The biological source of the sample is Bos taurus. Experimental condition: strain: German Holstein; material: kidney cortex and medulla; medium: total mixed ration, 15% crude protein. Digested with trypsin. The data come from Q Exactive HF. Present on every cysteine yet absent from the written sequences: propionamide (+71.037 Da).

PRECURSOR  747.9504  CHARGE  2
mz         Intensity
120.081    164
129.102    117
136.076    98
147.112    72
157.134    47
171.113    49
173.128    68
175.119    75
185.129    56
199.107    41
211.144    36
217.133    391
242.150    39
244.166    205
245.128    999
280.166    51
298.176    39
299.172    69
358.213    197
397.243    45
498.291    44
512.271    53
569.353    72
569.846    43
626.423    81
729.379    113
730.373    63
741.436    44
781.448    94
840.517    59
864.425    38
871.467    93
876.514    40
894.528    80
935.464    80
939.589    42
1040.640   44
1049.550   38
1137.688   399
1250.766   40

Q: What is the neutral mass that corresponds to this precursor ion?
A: 1493.886 Da, the result of (m/z minus 1.00728) times 2.

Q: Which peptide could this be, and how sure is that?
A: PFLPTVVDGVLLPK
Probability correct: 0.99

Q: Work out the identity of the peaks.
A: imm F at 120.081 | y1-H2O at 129.102 | y1 at 147.112 | int PT-CO at 171.113 | int PT at 199.107 | int LP at 211.144 | a2 at 217.133 | y2 at 244.166 | b2 at 245.128 | int PTV-H2O at 280.166 | int PTV at 298.176 | b3 at 358.213 | int PTVV at 397.243 | int PTVVD at 512.271 | y11 2+ at 569.353 | y6 at 626.423 | y8 at 840.517 | y9 at 939.589 | y10 at 1040.640 | y11 at 1137.688 | y12 at 1250.766

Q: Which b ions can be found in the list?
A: b2 and b3.

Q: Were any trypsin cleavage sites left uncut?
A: None present.

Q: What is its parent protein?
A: Carboxylic ester hydrolase (BREH1, F6RL89), residues 317 to 330; it is shared, with other genes numbering 1.

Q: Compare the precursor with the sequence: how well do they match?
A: The computed m/z is 747.9502; the error is therefore +0.3 ppm.